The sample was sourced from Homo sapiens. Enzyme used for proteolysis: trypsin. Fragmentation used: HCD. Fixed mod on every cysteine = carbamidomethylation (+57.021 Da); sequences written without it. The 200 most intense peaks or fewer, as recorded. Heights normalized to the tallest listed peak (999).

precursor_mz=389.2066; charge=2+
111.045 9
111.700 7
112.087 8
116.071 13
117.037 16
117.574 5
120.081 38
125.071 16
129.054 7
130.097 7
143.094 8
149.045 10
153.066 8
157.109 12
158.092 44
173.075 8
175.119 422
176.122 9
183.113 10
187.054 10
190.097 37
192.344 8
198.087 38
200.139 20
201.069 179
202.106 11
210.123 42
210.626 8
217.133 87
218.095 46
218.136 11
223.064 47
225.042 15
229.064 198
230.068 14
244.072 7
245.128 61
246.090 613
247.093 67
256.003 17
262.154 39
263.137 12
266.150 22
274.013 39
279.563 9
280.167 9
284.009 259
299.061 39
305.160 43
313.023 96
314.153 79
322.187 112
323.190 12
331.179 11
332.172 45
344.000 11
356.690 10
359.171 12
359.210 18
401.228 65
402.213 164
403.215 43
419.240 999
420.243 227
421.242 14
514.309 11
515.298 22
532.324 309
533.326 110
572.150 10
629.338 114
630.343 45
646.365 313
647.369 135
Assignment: MNIPFR (prob. 99%)
PTMs: none
Elemental formula: C35H56N10O8S
Source protein: Phosphoserine aminotransferase (PSAT1, Q9Y617)
Position in protein: 301-306
Taxon: Homo sapiens
Peak annotations:
112.087,imm. R-NH3
120.081,imm. F
157.109,y1-H2O
158.092,y1-NH3
175.119,y1
176.122,y1 13C
217.133,internal-PF-CO
218.095,a2
218.136,internal-PF-CO 13C
229.064,b2-NH3
230.068,b2-NH3 13C
245.128,internal-PF
246.090,b2
247.093,b2 13C
305.160,y2-NH3
322.187,y2
323.190,y2 13C
331.179,a3
359.171,b3
401.228,y3-H2O
402.213,y3-NH3
403.215,y3-NH3 13C
419.240,y3
420.243,y3 13C
421.242,y3 13C2
514.309,y4-H2O
515.298,y4-NH3
532.324,y4
533.326,y4 13C
629.338,y5-NH3
630.343,y5-NH3 13C
646.365,y5
647.369,y5 13C